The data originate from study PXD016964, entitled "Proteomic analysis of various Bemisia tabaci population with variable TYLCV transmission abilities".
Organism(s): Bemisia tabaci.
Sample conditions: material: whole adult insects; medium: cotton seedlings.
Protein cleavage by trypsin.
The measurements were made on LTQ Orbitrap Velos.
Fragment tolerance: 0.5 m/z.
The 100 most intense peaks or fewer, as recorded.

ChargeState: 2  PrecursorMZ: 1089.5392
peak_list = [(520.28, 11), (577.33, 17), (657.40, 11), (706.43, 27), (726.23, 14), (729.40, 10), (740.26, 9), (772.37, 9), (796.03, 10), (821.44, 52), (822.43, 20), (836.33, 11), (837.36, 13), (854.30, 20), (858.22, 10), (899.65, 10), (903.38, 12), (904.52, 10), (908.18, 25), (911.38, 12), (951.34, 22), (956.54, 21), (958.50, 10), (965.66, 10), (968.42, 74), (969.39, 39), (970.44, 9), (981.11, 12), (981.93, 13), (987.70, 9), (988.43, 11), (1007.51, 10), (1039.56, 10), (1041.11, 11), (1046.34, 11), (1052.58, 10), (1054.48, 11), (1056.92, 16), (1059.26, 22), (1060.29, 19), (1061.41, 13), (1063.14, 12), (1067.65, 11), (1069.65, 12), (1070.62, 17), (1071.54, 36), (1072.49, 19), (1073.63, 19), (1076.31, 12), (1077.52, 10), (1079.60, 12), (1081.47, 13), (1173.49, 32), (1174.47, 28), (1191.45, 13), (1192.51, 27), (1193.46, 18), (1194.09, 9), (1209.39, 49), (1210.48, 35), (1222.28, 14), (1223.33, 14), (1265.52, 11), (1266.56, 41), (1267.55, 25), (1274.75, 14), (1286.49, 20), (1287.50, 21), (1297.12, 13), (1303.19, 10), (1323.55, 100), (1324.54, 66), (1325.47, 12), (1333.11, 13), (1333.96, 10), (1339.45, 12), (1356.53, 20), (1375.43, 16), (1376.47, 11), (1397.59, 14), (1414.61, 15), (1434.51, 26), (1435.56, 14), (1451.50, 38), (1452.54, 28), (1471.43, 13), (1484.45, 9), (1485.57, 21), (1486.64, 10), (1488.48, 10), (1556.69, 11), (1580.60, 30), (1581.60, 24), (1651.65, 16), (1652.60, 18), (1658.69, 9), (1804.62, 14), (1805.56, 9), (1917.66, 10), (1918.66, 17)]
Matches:
1) TNFYAEQGGQIFDEGFIIK via the M+1 peak	0.90
Modified residues: none; Molecular formula: C101H145N23O31; Bond coverage: 13 of 18; Residues the ladder does not order: T1-Y4, G9-Q10, I18-K19
Labelled peaks: 520.28 is y4; 577.33 is y5; 706.43 is y6; 726.23 is b6; 821.44 is y7; 822.43 is y7 iso1; 836.33 is b7-18; 837.36 is b7-17; 854.30 is b7; 911.38 is b8; 951.34 is b9-17 or y8-17; 968.42 is y8; 969.39 is y8 iso1; 1081.47 is y9; 1191.45 is b11-18 or y10-18; 1192.51 is y10-17 or b11-17; 1209.39 is y10 or b11; 1266.56 is y11; 1267.55 is y11 iso1; 1323.55 is y12; 1324.54 is y12 iso1; 1339.45 is b12-17; 1356.53 is b12; 1451.50 is y13; 1452.54 is y13 iso1; 1471.43 is b13; 1580.60 is y14; 1581.60 is y14 iso1; 1651.65 is y15; 1652.60 is y15 iso1; 1804.62 is b16; 1805.56 is b16 iso1; 1917.66 is b17